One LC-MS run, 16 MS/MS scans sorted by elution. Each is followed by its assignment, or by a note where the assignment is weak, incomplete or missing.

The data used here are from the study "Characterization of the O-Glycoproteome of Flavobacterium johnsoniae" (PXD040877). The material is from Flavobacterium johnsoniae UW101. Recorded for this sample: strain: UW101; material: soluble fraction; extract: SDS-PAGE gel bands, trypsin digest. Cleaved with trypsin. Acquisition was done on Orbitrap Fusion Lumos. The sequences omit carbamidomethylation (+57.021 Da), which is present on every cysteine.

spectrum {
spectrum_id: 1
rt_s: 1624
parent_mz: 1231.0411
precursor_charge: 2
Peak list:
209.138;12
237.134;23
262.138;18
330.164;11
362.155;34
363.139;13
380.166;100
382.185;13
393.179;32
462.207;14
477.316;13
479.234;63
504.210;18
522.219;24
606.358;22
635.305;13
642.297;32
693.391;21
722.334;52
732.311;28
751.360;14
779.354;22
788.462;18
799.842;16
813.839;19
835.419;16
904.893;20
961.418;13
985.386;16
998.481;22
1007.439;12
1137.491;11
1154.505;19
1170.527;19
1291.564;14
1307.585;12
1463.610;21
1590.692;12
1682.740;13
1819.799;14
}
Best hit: NQHVYHGGNFHGDYISLEMDK (confidence 99%)
Annotation: 209.138 = int. HV-CO, 237.134 = int. HV, 262.138 = y2+, 330.164 = int. SLE, 362.155 = b3-H2O+, 363.139 = b3-NH3+, 380.166 = b3+, 393.179 = y3+, 462.207 = b4-NH3+, 479.234 = b4+, 504.210 = y4-H2O+, 522.219 = y4+, 635.305 = y5+, 642.297 = b5+, 722.334 = y6+, 732.311 = b13++, 751.360 = a6+, 779.354 = b6+, 813.839 = b14++, 835.419 = y7+, 904.893 = b16-H2O++, 998.481 = y8+, 1007.439 = b9+, 1154.505 = b10+, 1170.527 = y10+, 1291.564 = b11+, 1307.585 = y11+, 1463.610 = b13+, 1682.740 = y15+, 1819.799 = y16+

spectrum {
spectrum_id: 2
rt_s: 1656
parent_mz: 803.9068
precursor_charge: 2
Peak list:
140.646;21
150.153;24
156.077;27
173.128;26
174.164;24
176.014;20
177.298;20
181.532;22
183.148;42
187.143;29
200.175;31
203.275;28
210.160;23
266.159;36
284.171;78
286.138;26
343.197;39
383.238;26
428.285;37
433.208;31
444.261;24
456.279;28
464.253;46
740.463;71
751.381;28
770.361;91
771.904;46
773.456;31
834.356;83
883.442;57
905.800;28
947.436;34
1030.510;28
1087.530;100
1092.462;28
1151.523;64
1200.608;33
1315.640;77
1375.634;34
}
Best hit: KVDLGFIGSCM[Oxidation]VHK (confidence 90%)
Annotation: 200.175 = a2+, 210.160 = b2-H2O+, 266.159 = y2-H2O+, 284.171 = y2+, 286.138 = int. DLG, 343.197 = b3+, 383.238 = y3+, 428.285 = a4+, 433.208 = int. DLGF, 456.279 = b4+, 770.361 = y7-CH4SO+, 771.904 = precursor-CH4SO++, 773.456 = b7+, 834.356 = y7+, 883.442 = y8-CH4SO+, 947.436 = y8+, 1030.510 = y9-CH4SO+, 1087.530 = y10-CH4SO+, 1151.523 = y10+, 1200.608 = y11-CH4SO+, 1315.640 = y12-CH4SO+

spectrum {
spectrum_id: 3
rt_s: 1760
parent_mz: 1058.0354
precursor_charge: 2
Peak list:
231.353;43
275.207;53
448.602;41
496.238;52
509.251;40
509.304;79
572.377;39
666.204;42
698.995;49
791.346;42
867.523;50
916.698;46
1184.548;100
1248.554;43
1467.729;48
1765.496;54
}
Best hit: KLLDNGLIM[Oxidation]QGEYDAYKK (confidence 60%)
Annotation: 275.207 = y2+, 509.304 = y4+, 867.523 = b8+, 1248.554 = y10+

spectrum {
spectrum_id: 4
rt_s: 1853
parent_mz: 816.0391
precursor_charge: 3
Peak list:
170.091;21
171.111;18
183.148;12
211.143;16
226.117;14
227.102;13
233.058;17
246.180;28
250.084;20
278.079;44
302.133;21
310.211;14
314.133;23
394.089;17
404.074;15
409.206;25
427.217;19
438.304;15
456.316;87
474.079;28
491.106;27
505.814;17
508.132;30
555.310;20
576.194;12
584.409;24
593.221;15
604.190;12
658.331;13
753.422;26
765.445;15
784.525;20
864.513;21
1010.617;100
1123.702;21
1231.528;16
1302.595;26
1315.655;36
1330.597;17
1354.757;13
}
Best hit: IGSDFDGEYFPQTDKVEAYHK (confidence 60%)
Annotation: 171.111 = b2+, 658.331 = y11++, 1315.655 = y11+

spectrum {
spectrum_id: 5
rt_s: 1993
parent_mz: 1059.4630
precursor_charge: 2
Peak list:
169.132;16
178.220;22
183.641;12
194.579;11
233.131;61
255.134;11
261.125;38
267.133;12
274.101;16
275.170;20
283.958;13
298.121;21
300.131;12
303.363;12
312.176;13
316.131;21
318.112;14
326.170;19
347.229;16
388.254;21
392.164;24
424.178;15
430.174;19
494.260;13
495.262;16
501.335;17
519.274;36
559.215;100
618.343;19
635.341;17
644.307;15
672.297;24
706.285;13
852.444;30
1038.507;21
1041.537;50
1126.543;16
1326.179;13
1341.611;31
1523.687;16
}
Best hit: M[Oxidation]IMGEQATDSGEFSVGDTVK (confidence 85%)
Annotation: 233.131 = a2+, 261.125 = b2+, 274.101 = int. SGE, 318.112 = int. MGE, 347.229 = y3+, 392.164 = b3+, 519.274 = y5+, 618.343 = y6+, 706.285 = b6+, 852.444 = y8+, 1038.507 = y10+, 1341.611 = y13+, 1523.687 = y15-NH3+

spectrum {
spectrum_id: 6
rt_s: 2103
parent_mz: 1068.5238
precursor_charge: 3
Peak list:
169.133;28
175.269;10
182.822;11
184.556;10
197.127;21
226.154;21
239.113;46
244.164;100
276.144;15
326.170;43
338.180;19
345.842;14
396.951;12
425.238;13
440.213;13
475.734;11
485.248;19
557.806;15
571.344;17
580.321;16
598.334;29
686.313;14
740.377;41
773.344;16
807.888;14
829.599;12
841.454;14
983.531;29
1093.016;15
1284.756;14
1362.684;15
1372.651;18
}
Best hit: HTVFIKDSNGCIYPVEVNM[Oxidation]PESVVLDPK (confidence 90%)
Annotation: 169.133 = int. PV-CO, 197.127 = int. PV, 226.154 = y2-H2O+, 239.113 = b2+, 244.164 = y2+, 326.170 = int. PVE, 338.180 = b3+, 425.238 = int. PVEV, 485.248 = b4+, 571.344 = y5+, 580.321 = b5-H2O+, 598.334 = b5+, 686.313 = int. PVEVNM[Oxidation], 807.888 = b14-H2O++, 841.454 = b7+, 983.531 = y9+, 1372.651 = b12+

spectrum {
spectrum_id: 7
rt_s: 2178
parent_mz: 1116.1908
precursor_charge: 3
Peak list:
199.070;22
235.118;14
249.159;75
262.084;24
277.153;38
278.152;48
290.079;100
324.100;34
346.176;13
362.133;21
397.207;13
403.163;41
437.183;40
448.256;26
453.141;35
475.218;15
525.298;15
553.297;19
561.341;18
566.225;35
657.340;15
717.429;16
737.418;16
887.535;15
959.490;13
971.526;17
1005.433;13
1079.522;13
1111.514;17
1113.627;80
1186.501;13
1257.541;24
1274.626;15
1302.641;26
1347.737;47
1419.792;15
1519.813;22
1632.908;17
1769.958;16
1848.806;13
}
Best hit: IYCEIGGGGM[Oxidation]SSDAYHLTAPHPEGIGVIAVMK (confidence 90%)
Annotation: 235.118 = int. PH, 249.159 = a2+, 262.084 = int. GGM[Oxidation], 277.153 = b2+, 278.152 = y2+, 290.079 = int. CE, 324.100 = int. YC, 397.207 = int. PEGI, 403.163 = int. CEI, 437.183 = b3+, 448.256 = y4+, 453.141 = int. YCE, 553.297 = int. PEGIGV, 561.341 = y5+, 566.225 = b4+, 717.429 = y7+, 887.535 = y9+, 1113.627 = y11+, 1347.737 = y13+, 1519.813 = y15+, 1632.908 = y16+, 1769.958 = y17+

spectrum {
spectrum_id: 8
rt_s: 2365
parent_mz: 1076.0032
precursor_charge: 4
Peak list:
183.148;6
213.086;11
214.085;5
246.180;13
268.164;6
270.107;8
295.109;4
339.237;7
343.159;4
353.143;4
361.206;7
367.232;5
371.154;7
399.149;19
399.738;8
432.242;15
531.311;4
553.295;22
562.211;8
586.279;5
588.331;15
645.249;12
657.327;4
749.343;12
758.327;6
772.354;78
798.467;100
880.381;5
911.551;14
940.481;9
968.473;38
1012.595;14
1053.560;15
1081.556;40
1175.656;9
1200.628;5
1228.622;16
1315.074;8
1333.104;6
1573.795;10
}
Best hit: SAIRDNDPVIFMESEQM[Oxidation]YGDKGEVPDGEYTIPLGVADVK (confidence 55%); else SAIRDNDPVIFM[Oxidation]ESEQMYGDKGEVPDGEYTIPLGVADVK (confidence 35%)
Annotation for the first candidate: 213.086 = int. DP, 246.180 = y2+, 268.164 = int. PLG, 270.107 = int. PDG, 343.159 = int. GVAD, 361.206 = y3+, 367.232 = int. PLGV, 399.149 = int. PDGE, 399.738 = y8++, 432.242 = y4+, 531.311 = y5+, 553.295 = int. PLGVAD, 562.211 = int. PDGEY, 588.331 = y6+, 657.327 = b6+, 772.354 = b7+, 798.467 = y8+, 911.551 = y9+, 940.481 = a9+, 968.473 = b9+, 1012.595 = y10+, 1053.560 = a10+, 1081.556 = b10+, 1175.656 = y11+, 1200.628 = a11+, 1228.622 = b11+, 1315.074 = b23++, 1573.795 = y15+

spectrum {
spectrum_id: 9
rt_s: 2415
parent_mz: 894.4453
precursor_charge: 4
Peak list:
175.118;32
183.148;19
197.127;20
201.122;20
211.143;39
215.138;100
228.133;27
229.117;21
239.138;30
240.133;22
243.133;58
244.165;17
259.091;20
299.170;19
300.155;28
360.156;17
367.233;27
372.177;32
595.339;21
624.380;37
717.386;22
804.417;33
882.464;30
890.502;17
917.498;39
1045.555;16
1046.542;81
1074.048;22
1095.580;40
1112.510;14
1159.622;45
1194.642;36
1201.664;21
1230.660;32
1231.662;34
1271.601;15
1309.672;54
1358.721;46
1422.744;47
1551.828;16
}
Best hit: LEEIDAIADNSEKPTFENTVQALELSGEKLDR (confidence 90%)
Annotation: 175.118 = y1+, 201.122 = int. TV, 215.138 = a2+, 228.133 = int. VQ, 229.117 = int. ID, 243.133 = b2+, 259.091 = int. EE, 299.170 = int. VQA, 300.155 = int. IDA, 372.177 = b3+, 717.386 = y6+, 804.417 = y7+, 917.498 = y8+, 1046.542 = y9+, 1074.048 = y19++, 1159.622 = y10+, 1230.660 = y11+, 1231.662 = y11+ isotope, 1358.721 = y12+

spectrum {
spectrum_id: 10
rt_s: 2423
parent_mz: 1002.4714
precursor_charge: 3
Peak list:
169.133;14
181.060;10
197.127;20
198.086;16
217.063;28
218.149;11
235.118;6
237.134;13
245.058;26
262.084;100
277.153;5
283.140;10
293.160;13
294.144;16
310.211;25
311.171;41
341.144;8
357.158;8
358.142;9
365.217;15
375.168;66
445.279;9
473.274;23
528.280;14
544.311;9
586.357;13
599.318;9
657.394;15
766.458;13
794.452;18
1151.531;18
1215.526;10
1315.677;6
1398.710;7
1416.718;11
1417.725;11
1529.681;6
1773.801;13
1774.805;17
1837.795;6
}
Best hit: M[Oxidation]NLPVIYIAHPFGGYTPDQM[Oxidation]EAYFAK (confidence 90%)
Annotation: 198.086 = b2-CH4SO+, 218.149 = y2+, 245.058 = b2-NH3+, 262.084 = b2+, 310.211 = int. LPV, 311.171 = b3-CH4SO+, 341.144 = int. PDQ, 357.158 = b3-H2O+, 358.142 = b3-NH3+, 365.217 = y3+, 375.168 = b3+, 473.274 = int. PVIY, 528.280 = y4+, 586.357 = int. PVIYI, 599.318 = y5+, 657.394 = int. PVIYIA, 1151.531 = y10-CH4SO+, 1215.526 = y10+, 1529.681 = y14-CH4SO+, 1773.801 = y16-CH4SO+, 1774.805 = y16-CH4SO+ isotope, 1837.795 = y16+

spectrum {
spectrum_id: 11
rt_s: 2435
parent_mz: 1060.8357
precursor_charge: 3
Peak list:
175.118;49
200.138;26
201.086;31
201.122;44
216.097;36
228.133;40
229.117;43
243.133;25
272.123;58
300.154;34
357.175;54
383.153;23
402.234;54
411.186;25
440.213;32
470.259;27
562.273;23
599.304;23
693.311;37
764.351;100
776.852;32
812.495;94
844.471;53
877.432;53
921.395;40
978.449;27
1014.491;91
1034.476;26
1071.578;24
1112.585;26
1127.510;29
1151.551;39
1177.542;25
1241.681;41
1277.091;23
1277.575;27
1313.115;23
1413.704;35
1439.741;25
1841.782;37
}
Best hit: LDLSQAEAVADLISSDNEASHHIAMQQMR (confidence 90%)
Annotation: 175.118 = y1+, 201.086 = int. AE, 201.122 = a2+, 216.097 = int. SQ, 229.117 = b2+, 272.123 = int. AEA, 300.154 = int. EAV, 357.175 = int. AVAD, 562.273 = y4+, 693.311 = y5+, 764.351 = y6+, 776.852 = y13++, 877.432 = y7+, 921.395 = y16++, 1014.491 = y8+, 1034.476 = y18++, 1127.510 = y20++, 1151.551 = y9+, 1277.091 = y23++, 1841.782 = y16+

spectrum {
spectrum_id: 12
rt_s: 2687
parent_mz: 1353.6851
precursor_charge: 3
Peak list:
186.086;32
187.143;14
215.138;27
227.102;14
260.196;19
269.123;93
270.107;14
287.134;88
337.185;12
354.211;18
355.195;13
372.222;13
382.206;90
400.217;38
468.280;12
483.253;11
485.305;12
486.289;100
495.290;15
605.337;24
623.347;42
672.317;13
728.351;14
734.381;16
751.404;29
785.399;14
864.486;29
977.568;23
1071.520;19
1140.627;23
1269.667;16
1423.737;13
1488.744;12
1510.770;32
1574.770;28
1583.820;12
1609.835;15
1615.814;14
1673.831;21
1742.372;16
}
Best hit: GQTIITTDGTTLLGADDKAGITEIVSAM[Oxidation]EYLIQHPEIK (confidence 90%)
Annotation: 186.086 = b2+, 187.143 = int. TI-CO, 215.138 = int. TI, 227.102 = int. PE, 260.196 = y2+, 269.123 = b3-H2O+, 270.107 = b3-NH3+, 287.134 = b3+, 372.222 = a4+, 382.206 = b4-H2O+, 400.217 = b4+, 468.280 = y4-H2O+, 486.289 = y4+, 495.290 = b5-H2O+, 605.337 = y5-H2O+, 623.347 = y5+, 734.381 = y6-NH3+, 751.404 = y6+, 864.486 = y7+, 977.568 = y8+, 1071.520 = b11-H2O+, 1140.627 = y9+, 1269.667 = y10+, 1510.770 = y13-CH4SO+, 1574.770 = y13+, 1673.831 = b17+

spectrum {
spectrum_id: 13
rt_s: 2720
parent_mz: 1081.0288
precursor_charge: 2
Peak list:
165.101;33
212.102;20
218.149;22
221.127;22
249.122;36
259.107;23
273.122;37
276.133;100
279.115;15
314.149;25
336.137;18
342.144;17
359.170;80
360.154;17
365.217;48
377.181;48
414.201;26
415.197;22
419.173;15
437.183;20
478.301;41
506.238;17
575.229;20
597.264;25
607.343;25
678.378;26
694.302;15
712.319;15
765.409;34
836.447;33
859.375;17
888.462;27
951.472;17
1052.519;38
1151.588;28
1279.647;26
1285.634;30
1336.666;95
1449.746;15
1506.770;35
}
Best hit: FQTFMGIGGAVTDASAEIFAK (confidence 99%)
Annotation: 218.149 = y2+, 221.127 = int. TF-CO, 249.122 = int. TF, 259.107 = b2-NH3+, 276.133 = b2+, 279.115 = int. FM, 336.137 = int. FMG, 359.170 = b3-H2O+, 360.154 = b3-NH3+, 365.217 = y3+, 377.181 = b3+, 437.183 = int. TFMG, 478.301 = y4+, 506.238 = b4-H2O+, 607.343 = y5+, 678.378 = y6+, 694.302 = b6-H2O+, 765.409 = y7+, 836.447 = y8+, 951.472 = y9+, 1052.519 = y10+, 1151.588 = y11+, 1279.647 = y13+, 1336.666 = y14+, 1449.746 = y15+, 1506.770 = y16+

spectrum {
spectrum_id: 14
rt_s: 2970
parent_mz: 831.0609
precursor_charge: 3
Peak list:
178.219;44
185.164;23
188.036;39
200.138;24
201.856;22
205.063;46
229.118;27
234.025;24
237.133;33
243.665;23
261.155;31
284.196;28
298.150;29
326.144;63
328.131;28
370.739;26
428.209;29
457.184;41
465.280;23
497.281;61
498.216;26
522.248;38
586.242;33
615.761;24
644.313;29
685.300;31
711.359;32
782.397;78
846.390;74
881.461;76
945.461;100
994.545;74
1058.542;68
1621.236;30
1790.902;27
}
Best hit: GM[Oxidation]GGAMDLVASAENIIVAMM[Oxidation]HVNK (confidence 80%); else GM[Oxidation]GGAMDLVASAENIIVAM[Oxidation]MHVNK (confidence 5%)
Annotation for the first candidate: 205.063 = b2+, 261.155 = y2+, 284.196 = int. LVA, 326.144 = b5-CH4SO+, 428.209 = int. AENI, 457.184 = b6-CH4SO+, 497.281 = y4+, 644.313 = y5+, 711.359 = y6-CH4SO+, 782.397 = y7-CH4SO+, 846.390 = y7+, 881.461 = y8-CH4SO+, 945.461 = y8+, 994.545 = y9-CH4SO+, 1058.542 = y9+

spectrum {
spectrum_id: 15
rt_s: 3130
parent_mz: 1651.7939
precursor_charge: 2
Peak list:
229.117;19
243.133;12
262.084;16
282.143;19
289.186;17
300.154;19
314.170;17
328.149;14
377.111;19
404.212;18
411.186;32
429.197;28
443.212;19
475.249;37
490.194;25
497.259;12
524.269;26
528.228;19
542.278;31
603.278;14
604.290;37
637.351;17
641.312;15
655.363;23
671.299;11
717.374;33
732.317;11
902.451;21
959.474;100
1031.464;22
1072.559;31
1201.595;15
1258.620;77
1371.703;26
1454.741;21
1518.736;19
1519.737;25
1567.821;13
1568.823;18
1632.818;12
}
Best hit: EAVELLM[Oxidation]NDPETEAIIM[Oxidation]IGEIGGQLEADAAK (confidence 99%)
Annotation: 229.117 = int. VE, 243.133 = int. EL, 262.084 = int. M[Oxidation]N, 282.143 = b3-H2O+, 289.186 = y3+, 300.154 = b3+, 314.170 = int. EAI, 328.149 = int. PET, 377.111 = int. M[Oxidation]ND, 404.212 = y4+, 411.186 = b4-H2O+, 429.197 = b4+, 475.249 = y5+, 490.194 = int. LM[Oxidation]ND, 524.269 = b5-H2O+, 528.228 = int. PETEA, 542.278 = b5+, 604.290 = y6+, 637.351 = b6-H2O+, 641.312 = int. PETEAI, 655.363 = b6+, 717.374 = y7+, 902.451 = y9+, 959.474 = y10+, 1031.464 = b9+, 1072.559 = y11+, 1201.595 = y12+, 1258.620 = y13+, 1371.703 = y14+, 1454.741 = y15-CH4SO+, 1518.736 = y15+, 1519.737 = y15+ isotope, 1567.821 = y16-CH4SO+, 1568.823 = y16-CH4SO+ isotope

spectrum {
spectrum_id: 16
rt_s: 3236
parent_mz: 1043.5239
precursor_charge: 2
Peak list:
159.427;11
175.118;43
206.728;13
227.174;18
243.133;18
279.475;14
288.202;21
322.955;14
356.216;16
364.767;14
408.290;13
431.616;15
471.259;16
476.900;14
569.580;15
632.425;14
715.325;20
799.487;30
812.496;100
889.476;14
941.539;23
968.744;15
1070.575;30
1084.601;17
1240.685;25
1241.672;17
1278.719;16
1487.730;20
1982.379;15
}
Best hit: [Gln->pyro-Glu]-QVFLEDMGLEEPGASVLIR (confidence 90%)
Annotation: 175.118 = y1+, 227.174 = int. LI, 243.133 = int. LE, 288.202 = y2+, 471.259 = b4+, 715.325 = b6+, 812.496 = y8+, 941.539 = y9+, 1070.575 = y10+, 1240.685 = y12+